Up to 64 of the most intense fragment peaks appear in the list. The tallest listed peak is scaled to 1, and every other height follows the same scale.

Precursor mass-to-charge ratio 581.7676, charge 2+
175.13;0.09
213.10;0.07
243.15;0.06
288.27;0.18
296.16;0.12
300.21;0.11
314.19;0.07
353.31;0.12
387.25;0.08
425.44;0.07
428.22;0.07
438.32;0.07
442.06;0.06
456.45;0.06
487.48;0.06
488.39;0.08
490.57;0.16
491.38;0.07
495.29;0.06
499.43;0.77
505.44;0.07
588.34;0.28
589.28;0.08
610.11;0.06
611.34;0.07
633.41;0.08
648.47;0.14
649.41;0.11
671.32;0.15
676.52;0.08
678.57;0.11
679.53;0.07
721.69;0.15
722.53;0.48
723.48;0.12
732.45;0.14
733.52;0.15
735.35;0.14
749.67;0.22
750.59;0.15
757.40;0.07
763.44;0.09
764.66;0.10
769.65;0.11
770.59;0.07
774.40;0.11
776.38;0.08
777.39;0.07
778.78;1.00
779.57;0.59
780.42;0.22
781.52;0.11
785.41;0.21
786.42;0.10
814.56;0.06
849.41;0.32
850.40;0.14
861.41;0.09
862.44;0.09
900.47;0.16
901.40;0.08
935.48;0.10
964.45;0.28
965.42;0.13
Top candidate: TPDNM[Oxidation]NWLR, 90%
Mods: oxidation on M5
Formula: C49H75N15O16S
Theoretical neutral mass: 1161.5237 Da
Precursor mass error: -2.6 ppm
Explained intensity: 22%
Fragment annotation: 175.13 [y1] | 288.27 [y2] | 296.16 [b3-H2O] | 314.19 [b3] | 425.44 [y6++] | 428.22 [b4] | 588.34 [y4] | 589.28 [y4 iso1] | 671.32 [b6-H2O] | 735.35 [y5] | 849.41 [y6] | 850.40 [y6 iso1] | 964.45 [y7] | 965.42 [y7 iso1]

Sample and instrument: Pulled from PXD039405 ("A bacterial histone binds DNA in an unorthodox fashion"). The protease used was trypsin. Tandem mass spectra were obtained by CID. Low-resolution MS/MS; allow 0.5 m/z on fragment masses.